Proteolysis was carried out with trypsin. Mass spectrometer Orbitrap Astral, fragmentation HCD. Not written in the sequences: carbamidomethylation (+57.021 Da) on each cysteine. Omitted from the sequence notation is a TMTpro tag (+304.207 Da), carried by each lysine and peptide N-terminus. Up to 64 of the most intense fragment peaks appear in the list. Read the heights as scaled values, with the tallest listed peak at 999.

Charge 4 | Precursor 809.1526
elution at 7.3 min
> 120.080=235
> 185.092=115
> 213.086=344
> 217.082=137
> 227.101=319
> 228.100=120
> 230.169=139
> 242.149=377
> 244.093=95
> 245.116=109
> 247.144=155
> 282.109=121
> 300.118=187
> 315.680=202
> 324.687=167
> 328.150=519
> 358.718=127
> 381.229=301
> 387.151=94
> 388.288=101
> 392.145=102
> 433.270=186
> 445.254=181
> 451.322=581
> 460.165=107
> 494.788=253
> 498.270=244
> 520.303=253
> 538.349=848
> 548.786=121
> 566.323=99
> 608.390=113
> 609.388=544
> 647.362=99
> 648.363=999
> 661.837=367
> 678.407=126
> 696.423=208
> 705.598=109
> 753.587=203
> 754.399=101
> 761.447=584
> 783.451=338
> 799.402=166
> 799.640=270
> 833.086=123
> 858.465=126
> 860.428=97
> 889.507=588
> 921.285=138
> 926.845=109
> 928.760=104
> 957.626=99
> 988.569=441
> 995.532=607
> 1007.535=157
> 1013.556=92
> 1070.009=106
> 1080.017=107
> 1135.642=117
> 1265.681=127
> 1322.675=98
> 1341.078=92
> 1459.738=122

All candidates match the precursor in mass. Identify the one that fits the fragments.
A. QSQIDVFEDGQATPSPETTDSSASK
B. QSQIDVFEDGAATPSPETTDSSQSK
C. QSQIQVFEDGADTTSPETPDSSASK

QSQIQVFEDGADTTSPETPDSSASK (C). Match counts for b and y ions: 9 for A, 6 for B and 17 for C.

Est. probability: 99%
Fragment assignments: 120.080 is immonium F | 185.092 is internal SP | 213.086 is internal PD | 217.082 is internal DT | 227.101 is internal PE | 242.149 is internal QI | 244.093 is internal DGA | 247.144 is internal VF | 282.109 is internal PDS-H2O | 300.118 is internal PDS | 328.150 is internal PET | 387.151 is internal PDSS | 392.145 is internal FED | 433.270 is b1 | 451.322 is y1 | 498.270 is y7++ | 520.303 is b2 | 538.349 is y2 | 548.786 is y8++ | 609.388 is y3 | 648.363 is b3 | 661.837 is y10++ | 678.407 is y4-H2O | 696.423 is y4 | 761.447 is b4 | 783.451 is y5 | 889.507 is b5 | 988.569 is b6 | 995.532 is y7 | 1135.642 is b7 | 1322.675 is y10